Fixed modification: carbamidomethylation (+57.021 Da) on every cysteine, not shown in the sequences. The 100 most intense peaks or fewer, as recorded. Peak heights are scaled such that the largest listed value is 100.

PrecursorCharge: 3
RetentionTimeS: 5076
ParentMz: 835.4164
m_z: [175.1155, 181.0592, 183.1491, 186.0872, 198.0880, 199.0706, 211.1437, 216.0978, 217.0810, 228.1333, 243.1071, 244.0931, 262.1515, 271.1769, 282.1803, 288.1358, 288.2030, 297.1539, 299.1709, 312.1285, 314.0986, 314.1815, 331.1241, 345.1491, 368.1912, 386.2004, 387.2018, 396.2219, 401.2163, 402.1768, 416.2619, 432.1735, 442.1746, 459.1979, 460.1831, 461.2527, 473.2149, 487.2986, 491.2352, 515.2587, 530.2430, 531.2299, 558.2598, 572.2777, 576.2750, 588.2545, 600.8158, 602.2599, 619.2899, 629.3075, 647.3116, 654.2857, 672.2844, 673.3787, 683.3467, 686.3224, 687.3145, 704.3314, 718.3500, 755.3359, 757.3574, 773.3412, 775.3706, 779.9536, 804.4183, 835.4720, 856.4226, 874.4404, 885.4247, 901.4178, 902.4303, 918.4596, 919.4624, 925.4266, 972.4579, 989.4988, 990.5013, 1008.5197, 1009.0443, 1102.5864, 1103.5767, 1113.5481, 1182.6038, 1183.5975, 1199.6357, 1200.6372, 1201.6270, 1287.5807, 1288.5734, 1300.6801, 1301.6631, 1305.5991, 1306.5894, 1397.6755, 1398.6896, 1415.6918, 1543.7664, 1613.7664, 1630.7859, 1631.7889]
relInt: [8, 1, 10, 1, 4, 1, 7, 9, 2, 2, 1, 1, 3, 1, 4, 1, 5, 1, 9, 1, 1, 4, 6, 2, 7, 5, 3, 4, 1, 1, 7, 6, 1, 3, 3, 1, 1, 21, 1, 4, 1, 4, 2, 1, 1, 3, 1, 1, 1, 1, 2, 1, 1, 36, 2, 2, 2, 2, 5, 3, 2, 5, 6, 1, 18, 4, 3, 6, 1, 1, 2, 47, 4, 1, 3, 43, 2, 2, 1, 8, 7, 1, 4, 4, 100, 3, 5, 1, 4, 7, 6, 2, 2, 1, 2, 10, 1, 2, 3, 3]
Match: AVQSFGGAGVSQDTPLANMWAQIR
Match confidence: 99%
Could also be: none close
Mods: none
Elemental formula: C109H170N32O34S
Backbone bonds with an ion: 19 of 23
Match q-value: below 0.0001
Protein: Uncharacterized protein (SMACR_07559, A0A8S8ZYA4)
Residues: 367-390
Organism: Sordaria macrospora
Precursor neutral mass: 2503.227 Da
Residues whose order the peaks leave open: A1-Q3, F5-G7
Interpreted peaks: 175.1155 y1, 183.1491 int. PL-CO, 186.0872 int. AN, 198.0880 int. QS-H2O, 199.0706 int. DT-H2O, 211.1437 int. PL, 216.0978 int. QS, 217.0810 int. DT, 228.1333 int. VQ, 243.1071 int. GGAG, 244.0931 int. QD, 271.1769 a3, 282.1803 int. PLA, 288.2030 y2, 299.1709 b3, 331.1241 int. SQD, 368.1912 b4-H2O, 386.2004 b4, 387.2018 b4 isotope, 396.2219 int. PLAN, 416.2619 y3, 432.1735 int. SQDT, 487.2986 y4, 515.2587 b5-H2O, 572.2777 b6-H2O, 629.3075 b7-H2O, 647.3116 b7, 673.3787 y5, 718.3500 b8, 757.3574 b9-H2O, 775.3706 b9, 804.4183 y6, 856.4226 b10-H2O, 874.4404 b10, 885.4247 y16-NH3(2+), 918.4596 y7, 919.4624 y7 isotope, 972.4579 y8-NH3, 989.4988 y8, 990.5013 y8 isotope, 1102.5864 y9, 1182.6038 y10-NH3, 1183.5975 y10-NH3 isotope, 1199.6357 y10, 1200.6372 y10 isotope, 1287.5807 b14-H2O, 1288.5734 b14-NH3, 1300.6801 y11, 1305.5991 b14, 1398.6896 y12-NH3, 1415.6918 y12, 1543.7664 y13, 1613.7664 y14-NH3, 1630.7859 y14, 1631.7889 y14 isotope

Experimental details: Source species: Sordaria macrospora. Experimental condition: strain: R19027 (wild type); genotype: wild type; genome: PRJNA391581; material: mycelium; time: 7 days; medium: BMM liquid medium; method: trypsin digestion, pH 8. Proteolysis: trypsin.